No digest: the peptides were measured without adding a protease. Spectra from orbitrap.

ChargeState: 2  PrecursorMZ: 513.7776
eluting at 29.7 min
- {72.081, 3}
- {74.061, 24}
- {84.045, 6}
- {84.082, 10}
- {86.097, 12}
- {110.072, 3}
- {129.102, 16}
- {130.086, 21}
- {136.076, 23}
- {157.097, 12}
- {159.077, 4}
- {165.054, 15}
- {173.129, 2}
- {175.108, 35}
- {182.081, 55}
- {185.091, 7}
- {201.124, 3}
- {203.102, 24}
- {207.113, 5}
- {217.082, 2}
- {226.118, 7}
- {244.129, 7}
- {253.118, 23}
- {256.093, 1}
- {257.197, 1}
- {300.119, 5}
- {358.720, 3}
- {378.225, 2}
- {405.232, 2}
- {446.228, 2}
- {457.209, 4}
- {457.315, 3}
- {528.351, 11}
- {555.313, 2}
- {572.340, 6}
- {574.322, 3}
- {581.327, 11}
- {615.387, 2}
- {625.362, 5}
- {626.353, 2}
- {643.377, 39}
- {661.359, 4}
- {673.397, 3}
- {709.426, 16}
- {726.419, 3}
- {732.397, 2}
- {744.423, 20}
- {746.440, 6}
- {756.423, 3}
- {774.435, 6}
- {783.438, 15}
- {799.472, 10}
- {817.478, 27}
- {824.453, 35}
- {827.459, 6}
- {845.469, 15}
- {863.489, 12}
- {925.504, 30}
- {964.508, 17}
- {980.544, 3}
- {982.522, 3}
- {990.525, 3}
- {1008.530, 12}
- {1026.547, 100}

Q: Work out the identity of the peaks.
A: 182.081 is y1+; 253.118 is y2+; 581.327 is y5+; 709.426 is y6+; 824.453 is y7+; 925.504 is y8+; 203.102 is b2+; 446.228 is b4+; 574.322 is b5+; 661.359 is b6+; 774.435 is b7+; 845.469 is b8+; 185.091 is b2-H2O+; 300.119 is b3-H2O+; 756.423 is b7-H2O+; 827.459 is b8-H2O+; 74.061 is a1+; 175.108 is a2+; 746.440 is a7+; 817.478 is a8+; 1026.547 is precursor+; 173.129 is int(SL-CO); 201.124 is int(SL); 217.082 is int(TD); 244.129 is int(DK); 257.197 is int(KK); 457.315 is int(KKSL); 84.082 is imm. K-NH3; 86.097 is imm. L/I; 136.076 is imm. Y

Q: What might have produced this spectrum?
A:
  TTDKKSLAY - 0.99

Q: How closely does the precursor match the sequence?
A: Compared with the calculated m/z (513.7769), the error amounts to +1.3 ppm.

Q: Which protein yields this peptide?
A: Serine/threonine-protein kinase N2 (PKN2, Q16513), residues 73 to 81.